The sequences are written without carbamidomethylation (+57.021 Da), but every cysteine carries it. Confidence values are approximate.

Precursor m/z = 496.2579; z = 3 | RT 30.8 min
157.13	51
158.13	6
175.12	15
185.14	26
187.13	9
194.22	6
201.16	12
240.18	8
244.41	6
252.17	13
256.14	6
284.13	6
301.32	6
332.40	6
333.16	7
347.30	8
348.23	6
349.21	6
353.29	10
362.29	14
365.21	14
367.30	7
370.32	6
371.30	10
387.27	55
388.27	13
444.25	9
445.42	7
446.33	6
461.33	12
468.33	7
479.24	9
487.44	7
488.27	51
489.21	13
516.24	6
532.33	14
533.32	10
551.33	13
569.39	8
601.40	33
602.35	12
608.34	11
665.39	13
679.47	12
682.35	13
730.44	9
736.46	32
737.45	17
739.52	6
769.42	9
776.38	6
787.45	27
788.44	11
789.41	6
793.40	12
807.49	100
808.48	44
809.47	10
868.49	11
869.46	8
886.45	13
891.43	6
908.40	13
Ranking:
1. EKLPTMGELTPDR [0.99]
Precursor mass error: +1.4 ppm | Cleavages seen: 10 of 12 | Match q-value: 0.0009 | Residues the ladder does not order: K2-L3, P11-D12
Ions assigned:
mz,ion
387.27,y3
157.13,y1-H2O
488.27,y4
601.40,y5
787.45,y7
175.12,y1
682.35,b6-H2O
489.21,y4 isotope
886.45,b8
388.27,y3 isotope
679.47,y12++
602.35,y5 isotope
868.49,b8-H2O
788.44,y7 isotope
371.30,b3
353.29,b3-H2O
730.44,y6
769.42,y7-H2O
240.18,b2-H2O
569.39,b5
468.33,b4
194.22,y3++
301.32,y5++

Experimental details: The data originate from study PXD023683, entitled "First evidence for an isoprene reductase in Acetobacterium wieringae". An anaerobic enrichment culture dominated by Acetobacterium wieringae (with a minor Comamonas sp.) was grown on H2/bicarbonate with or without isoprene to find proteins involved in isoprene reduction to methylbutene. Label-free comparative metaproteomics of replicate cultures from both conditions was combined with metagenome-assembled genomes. Sample conditions: organism: enrichment culture (Acetobacterium wieringae and Comamonas sp.); material: cells; medium: H2/bicarbonate minimal medium; treatment: isoprene; time: 10 days. Digestion: trypsin. Instrument: Orbitrap Fusion Lumos (fragmentation by HCD). Fragment tolerance: 0.5 m/z.